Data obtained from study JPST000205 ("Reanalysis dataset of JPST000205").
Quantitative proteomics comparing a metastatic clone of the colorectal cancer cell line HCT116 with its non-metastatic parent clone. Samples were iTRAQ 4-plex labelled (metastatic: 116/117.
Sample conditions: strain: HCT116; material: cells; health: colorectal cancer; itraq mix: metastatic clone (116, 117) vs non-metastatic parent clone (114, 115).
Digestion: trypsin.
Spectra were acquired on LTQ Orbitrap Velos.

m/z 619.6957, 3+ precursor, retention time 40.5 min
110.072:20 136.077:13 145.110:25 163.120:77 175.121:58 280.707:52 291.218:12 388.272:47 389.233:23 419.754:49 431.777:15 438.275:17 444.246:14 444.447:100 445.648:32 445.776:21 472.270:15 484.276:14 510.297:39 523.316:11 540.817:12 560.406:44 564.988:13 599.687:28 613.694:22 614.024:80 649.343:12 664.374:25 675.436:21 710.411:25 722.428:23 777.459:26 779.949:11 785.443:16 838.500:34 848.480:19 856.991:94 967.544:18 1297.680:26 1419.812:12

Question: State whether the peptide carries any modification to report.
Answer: Yes, modified as follows: an iTRAQ 4-plex tag on the N-terminus and an iTRAQ 4-plex tag on K10.

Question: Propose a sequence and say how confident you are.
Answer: (itraq4)-HRPELIEYDK(itraq4)LR [fairly high, 90%]

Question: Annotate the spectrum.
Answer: 110.072 -> immonium H, 136.077 -> immonium Y, 145.110 -> whole tag, 175.121 -> y1, 280.707 -> y3++, 389.233 -> b5++, 419.754 -> y5++, 438.275 -> b2, 445.776 -> b6++, 484.276 -> y6++, 510.297 -> b7++, 540.817 -> y7++, 560.406 -> y3, 613.694 -> prec-H2O+++, 614.024 -> prec-NH3+++, 649.343 -> b9++, 664.374 -> b4, 675.436 -> y4, 710.411 -> y10++, 777.459 -> b5, 779.949 -> y11-NH3++, 785.443 -> b10++, 838.500 -> y5, 967.544 -> y6, 1297.680 -> b9, 1419.812 -> y10

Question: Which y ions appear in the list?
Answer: y1, y3, y4, y5, y6, y7 and y10.

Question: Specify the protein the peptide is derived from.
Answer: Alpha-actinin-4 (ACTN4, O43707), residues 205 to 216.

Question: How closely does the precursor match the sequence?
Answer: m/z calculated: 619.6910. Resulting error: +7.6 ppm.